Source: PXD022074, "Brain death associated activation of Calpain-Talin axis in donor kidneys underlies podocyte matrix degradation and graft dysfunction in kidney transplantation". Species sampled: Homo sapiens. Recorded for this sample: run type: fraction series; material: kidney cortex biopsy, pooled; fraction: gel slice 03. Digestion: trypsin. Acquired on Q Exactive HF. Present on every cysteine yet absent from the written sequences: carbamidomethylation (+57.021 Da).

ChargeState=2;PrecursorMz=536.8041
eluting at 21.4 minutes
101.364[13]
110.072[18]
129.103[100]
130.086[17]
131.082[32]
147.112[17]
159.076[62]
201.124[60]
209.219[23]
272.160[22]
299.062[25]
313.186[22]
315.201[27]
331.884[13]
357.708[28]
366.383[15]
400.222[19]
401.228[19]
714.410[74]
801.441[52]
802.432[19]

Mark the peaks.
129.103 y1-18, 130.086 y1-17, 131.082 a2, 147.112 y1, 159.076 b2, 201.124 y2-17, 272.160 b3, 313.186 int PSK, 315.201 y3, 357.708 y7^2, 401.228 y8^2, 714.410 y7, 801.441 y8

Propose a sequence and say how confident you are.
SALSPSKSPAK
Match probability: 0.99

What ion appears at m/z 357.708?
The ion at m/z 357.708 is y7^2, corresponding to the last 7 residues (PSKSPAK), charge 2+.

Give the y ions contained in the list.
y1, y3, y7 and y8.

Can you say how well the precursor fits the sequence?
A theoretical m/z of 536.8035 puts the error at +1.1 ppm.